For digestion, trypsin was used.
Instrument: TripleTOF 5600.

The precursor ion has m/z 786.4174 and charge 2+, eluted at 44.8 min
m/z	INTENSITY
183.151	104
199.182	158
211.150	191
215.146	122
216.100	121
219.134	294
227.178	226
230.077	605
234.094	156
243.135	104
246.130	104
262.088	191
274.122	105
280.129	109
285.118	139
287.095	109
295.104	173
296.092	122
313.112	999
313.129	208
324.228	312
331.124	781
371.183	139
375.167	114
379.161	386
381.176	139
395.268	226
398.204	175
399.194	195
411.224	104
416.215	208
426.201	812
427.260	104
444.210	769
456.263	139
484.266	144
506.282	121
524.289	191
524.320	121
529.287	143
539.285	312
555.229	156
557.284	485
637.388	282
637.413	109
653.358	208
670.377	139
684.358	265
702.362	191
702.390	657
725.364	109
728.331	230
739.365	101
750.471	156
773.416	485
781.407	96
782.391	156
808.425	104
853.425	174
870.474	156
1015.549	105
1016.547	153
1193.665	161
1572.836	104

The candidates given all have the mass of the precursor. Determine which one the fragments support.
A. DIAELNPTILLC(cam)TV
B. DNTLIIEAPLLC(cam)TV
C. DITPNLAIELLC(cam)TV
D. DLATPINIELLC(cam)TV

Candidate B.

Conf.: 0.99
Peak identities: {"219.134": "y2", "230.077": "b2", "243.135": "int. IE", "262.088": "int. C(cam)T", "274.122": "int. LC(cam)", "313.112": "b3-H2O", "324.228": "int. PLL", "331.124": "b3", "375.167": "int. LC(cam)T", "379.161": "y3", "395.268": "int. APLL", "411.224": "int. IEAP", "416.215": "a4", "426.201": "b4-H2O", "444.210": "b4", "539.285": "b5-H2O", "557.284": "b5", "653.358": "b6-NH3", "670.377": "b6", "702.390": "y6", "773.416": "y7", "781.407": "b7-H2O", "782.391": "b7-NH3", "853.425": "b8-NH3", "1015.549": "y9", "1193.665": "b11"}